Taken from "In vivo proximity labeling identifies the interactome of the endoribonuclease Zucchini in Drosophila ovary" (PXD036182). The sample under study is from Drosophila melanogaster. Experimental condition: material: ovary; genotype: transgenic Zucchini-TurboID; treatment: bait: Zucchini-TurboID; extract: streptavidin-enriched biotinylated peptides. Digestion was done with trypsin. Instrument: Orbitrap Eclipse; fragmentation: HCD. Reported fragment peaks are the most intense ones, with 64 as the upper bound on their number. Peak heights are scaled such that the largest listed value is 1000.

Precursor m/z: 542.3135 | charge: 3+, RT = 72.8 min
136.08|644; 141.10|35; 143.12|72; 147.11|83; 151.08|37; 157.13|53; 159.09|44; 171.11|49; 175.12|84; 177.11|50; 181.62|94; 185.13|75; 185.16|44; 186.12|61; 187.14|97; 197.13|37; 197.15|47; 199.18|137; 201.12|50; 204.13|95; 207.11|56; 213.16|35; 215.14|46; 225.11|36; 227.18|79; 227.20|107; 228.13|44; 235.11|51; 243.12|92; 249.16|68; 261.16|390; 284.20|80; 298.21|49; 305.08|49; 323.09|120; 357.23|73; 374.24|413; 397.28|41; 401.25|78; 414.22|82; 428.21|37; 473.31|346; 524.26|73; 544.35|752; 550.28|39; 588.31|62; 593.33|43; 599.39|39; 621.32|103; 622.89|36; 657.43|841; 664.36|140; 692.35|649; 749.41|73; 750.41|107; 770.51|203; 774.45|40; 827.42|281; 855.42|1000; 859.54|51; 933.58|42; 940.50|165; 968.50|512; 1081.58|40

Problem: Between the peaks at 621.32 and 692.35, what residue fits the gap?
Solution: Subtraction gives 71.03, which matches the residue mass of alanine (A) (71.04).

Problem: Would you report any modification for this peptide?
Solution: Modifications to report: none.

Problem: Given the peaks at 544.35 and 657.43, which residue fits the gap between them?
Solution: A residue mass of 113.08, that of leucine or isoleucine (L/I), matches the observed gap of 113.08.

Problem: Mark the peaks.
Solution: y1+ +K at 147.11 | y2+ +G at 204.13 | y3+ +G at 261.16 | y4+ +L at 374.24 | y5+ +V at 473.31 | y6+ +A at 544.35 | y7+ +L at 657.43 | y8+ +L at 770.51 | y9+ +Y at 933.58 | b4+ at 550.28 | b5+ +A at 621.32 | b6+ +A at 692.35 | b7+ +Y at 855.42 | b7++ at 428.21 | b8+ +L at 968.50 | b9+ +L at 1081.58 | y2-H2O+ at 186.12 | a5+ at 593.33 | a6+ at 664.36 | a7+ at 827.42 | a8+ at 940.50 | VA-CO internal at 143.12 | LA-CO internal at 157.13 | VA internal at 171.11 | LA internal at 185.13 | VL-CO internal at 185.16 | LL-CO internal at 199.18 | AY-CO internal at 207.11 | VL internal at 213.16 | LL internal at 227.18 | LGG internal at 228.13 | AY internal at 235.11 | LAV internal at 284.20 | LLA internal at 298.21 | LLAV internal at 397.28 | immonium Y at 136.08

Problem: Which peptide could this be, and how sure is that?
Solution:
* MRYVAAYLLAVLGGK 99%

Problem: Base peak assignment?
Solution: At m/z 855.42 the ion is b7+, which denotes the first 7 residues (MRYVAAY), charge 1+.

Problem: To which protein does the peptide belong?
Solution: Large ribosomal subunit protein P2 (RpLP2, P05389), residues 1 to 15; the same sequence is also encoded elsewhere (other genes: 1).

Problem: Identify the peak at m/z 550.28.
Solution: It is b4+ at m/z 550.28: the first 4 residues (MRYV), charge 1+.

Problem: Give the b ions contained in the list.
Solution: b4, b5, b6, b7, b8 and b9.